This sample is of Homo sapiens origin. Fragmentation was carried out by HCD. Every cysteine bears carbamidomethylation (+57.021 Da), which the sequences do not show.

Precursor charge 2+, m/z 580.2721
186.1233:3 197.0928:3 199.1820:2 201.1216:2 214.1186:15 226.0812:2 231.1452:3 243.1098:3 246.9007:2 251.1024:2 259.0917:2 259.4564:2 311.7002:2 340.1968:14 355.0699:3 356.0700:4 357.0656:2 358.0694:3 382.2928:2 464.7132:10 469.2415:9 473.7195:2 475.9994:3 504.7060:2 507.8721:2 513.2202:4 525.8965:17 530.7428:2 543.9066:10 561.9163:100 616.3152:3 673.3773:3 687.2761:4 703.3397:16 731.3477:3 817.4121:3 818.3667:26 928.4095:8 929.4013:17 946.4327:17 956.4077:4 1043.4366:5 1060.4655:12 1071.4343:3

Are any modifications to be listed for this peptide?
No.

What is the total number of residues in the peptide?
10 residues in total.

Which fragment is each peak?
y7 (818.37); y8-NH3 (929.40); y8 (946.43); y6 (703.34); b2 (214.12); y3 (340.20); y9 (1060.47); y8-H2O++ (464.71); y4 (469.24); y8-H2O (928.41); y9-NH3 (1043.44); y5 (616.32); a2 (186.12); int. NQ (243.11); b2-NH3 (197.09); y9++ (530.74); y8++ (473.72)

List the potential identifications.
VNQDSFEHAL
Probability correct: 0.99
Close rivals: n/a

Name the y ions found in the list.
y3, y4, y5, y6, y7, y8 and y9.

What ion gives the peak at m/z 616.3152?
m/z 616.3152 is y5: the last 5 residues (FEHAL), charge 1+.